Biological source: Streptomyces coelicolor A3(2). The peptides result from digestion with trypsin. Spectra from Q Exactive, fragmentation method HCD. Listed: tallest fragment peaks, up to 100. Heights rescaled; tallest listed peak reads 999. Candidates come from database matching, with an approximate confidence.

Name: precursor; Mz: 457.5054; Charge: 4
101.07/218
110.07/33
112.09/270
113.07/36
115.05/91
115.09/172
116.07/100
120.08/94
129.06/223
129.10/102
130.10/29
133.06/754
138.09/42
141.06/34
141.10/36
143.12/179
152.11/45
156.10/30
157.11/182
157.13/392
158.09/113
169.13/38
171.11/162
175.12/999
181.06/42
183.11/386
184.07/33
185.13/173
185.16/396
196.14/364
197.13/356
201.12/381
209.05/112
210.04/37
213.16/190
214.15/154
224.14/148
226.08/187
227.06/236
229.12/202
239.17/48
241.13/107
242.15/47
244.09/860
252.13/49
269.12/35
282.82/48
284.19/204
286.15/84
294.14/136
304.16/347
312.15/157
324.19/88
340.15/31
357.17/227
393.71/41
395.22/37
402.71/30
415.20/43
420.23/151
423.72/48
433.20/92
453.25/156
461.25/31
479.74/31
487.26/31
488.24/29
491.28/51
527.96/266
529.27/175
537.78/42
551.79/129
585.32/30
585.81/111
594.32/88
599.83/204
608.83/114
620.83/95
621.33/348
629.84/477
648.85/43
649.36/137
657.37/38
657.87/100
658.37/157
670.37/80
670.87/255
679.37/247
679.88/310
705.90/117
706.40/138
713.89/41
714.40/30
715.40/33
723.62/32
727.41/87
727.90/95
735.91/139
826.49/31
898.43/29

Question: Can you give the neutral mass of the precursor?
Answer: In daltons, 1825.992, from (m/z − 1.00728) × 4.

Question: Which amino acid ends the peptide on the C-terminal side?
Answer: The residue is arginine (R).

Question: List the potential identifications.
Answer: LDQLVALVETRREER (prob. 0.99)

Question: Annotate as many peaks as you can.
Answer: 175.12 y1; 629.84 y10++; 201.12 a2; 621.33 y10-NH3++; 304.16 y2; 679.88 y11++ isotope; 112.09 imm. R-NH3; 670.87 y11-NH3++; 679.37 y11++; 357.17 b3; 101.07 imm. Q; 284.19 int(LVA); 229.12 b2; 157.11 y1-H2O; 529.27 y8-NH3++; 453.25 y11+++; 420.23 y10+++; 735.91 y12++; 158.09 y1-NH3; 585.81 y9-NH3++; 620.83 y10-H2O++; 727.90 y12-NH3++ isotope; 433.20 y3; 594.32 y9++; 727.41 y12-NH3++; 286.15 y2-H2O; 670.37 y11-H2O++; 423.72 y6++; 282.82 y6+++; 537.78 y8++; 479.74 y7-NH3++; 340.15 b3-NH3; 585.32 y9-H2O++; 488.24 y7++

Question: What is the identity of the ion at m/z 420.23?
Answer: Assignment for m/z 420.23: y10+++, i.e. the last 10 residues (ALVETRREER), charge 3+.

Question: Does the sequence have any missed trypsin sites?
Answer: Uncut after R11 and R12; total 2.